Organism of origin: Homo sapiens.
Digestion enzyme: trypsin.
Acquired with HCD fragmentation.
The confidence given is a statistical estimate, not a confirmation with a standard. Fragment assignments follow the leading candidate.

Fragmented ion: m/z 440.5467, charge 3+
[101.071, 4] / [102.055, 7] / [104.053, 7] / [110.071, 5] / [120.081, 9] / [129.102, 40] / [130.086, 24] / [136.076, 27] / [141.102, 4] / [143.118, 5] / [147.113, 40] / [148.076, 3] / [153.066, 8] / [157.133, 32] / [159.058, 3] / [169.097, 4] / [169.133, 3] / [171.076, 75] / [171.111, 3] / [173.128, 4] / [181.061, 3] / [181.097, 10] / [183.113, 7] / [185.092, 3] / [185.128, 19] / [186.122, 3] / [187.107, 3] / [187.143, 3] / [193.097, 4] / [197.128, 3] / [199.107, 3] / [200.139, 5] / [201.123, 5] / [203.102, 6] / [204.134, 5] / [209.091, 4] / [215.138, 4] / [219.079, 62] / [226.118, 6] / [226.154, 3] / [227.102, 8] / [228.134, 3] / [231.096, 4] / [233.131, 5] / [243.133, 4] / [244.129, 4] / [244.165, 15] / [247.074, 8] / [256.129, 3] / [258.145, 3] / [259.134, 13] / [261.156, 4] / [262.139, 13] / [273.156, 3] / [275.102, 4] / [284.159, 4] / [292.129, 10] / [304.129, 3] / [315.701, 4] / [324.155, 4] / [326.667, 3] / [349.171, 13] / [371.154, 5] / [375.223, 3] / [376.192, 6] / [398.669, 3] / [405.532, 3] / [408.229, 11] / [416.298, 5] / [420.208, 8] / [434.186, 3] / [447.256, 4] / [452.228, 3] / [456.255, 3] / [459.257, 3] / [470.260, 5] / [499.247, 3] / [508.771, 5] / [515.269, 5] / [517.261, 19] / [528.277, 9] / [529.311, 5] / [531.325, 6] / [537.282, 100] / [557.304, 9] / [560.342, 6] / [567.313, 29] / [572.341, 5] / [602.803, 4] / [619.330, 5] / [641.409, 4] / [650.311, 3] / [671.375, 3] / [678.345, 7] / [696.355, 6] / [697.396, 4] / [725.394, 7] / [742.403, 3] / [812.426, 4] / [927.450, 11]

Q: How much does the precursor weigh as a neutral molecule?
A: Subtract 1.00728 from the m/z and multiply the result by 3: 1318.618 Da.

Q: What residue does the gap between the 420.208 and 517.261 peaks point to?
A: A difference of 97.053 is observed; it matches proline (P), residue mass 97.053.

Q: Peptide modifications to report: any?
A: No, there is none to report.

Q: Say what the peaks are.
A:
ion	m/z
y1+	147.113
y2+	262.139
y3+	349.171
y4+	420.208
y5+	517.261
y5++	259.134
y8++	452.228
y9++	508.771
y10++	537.282
y11++	602.803
b2+	247.074
y1-H2O+	129.102
y1-NH3+	130.086
y2-H2O+	244.129
y5-H2O+	499.247
y10-H2O++	528.277
a2+	219.079
internal PAS	256.129
internal PASD	371.154
internal GLRE	456.255
imm(E)	102.055
imm(M)	104.053

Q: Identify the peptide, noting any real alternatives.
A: {"DMGLRETPASDK": 0.99}

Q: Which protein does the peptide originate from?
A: von Willebrand factor A domain-containing protein 5A (VWA5A, O00534), residues 558 to 569.